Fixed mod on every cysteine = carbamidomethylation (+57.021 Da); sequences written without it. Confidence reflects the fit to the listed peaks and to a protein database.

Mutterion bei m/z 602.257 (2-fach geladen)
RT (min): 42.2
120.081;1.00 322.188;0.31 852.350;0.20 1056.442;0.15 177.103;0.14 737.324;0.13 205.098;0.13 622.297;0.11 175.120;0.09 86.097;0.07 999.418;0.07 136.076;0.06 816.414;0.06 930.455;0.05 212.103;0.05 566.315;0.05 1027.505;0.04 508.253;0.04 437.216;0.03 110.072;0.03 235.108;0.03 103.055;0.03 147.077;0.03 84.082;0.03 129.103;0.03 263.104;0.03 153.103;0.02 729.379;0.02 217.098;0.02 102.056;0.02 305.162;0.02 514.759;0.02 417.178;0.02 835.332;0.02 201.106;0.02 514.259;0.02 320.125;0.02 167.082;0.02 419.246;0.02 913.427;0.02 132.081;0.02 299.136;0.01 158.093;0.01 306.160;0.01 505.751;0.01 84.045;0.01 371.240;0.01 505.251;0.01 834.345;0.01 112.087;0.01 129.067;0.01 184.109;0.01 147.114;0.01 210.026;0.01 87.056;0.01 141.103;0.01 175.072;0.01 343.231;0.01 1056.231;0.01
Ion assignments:
175.120	y1
322.188	y2
437.216	y3
508.253	y4
622.297	y5
737.324	y6
852.350	y7
999.418	y8
1056.442	y9
205.098	b2
158.093	y1-NH3
305.162	y2-NH3
834.345	y7-H2O
835.332	y7-NH3
177.103	a2
235.108	internal FD-CO
263.104	internal FD
320.125	internal GFD
87.056	immonium N
112.087	immonium R-NH3
120.081	immonium F
First choice: FGFDDNADFR (99%)
Modified residues: none | Calculated monoisotopic mass: 1202.4993 Da | Intensity explained: 74% | Bonds covered: 9 of 9 | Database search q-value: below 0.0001 | Protein: Succinate--CoA ligase [ADP-forming] subunit beta, mitochondrial (FUG_LOCUS562353, A0A2H3HG16) | Residues: 257-266 | Organism: Gibberella zeae | Neutral mass: 1202.499 Da | Order not shown by the fragments: none

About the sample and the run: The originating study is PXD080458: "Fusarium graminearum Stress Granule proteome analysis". Origin (species): Fusarium graminearum. Protease used: trypsin. The instrument was Q Exactive.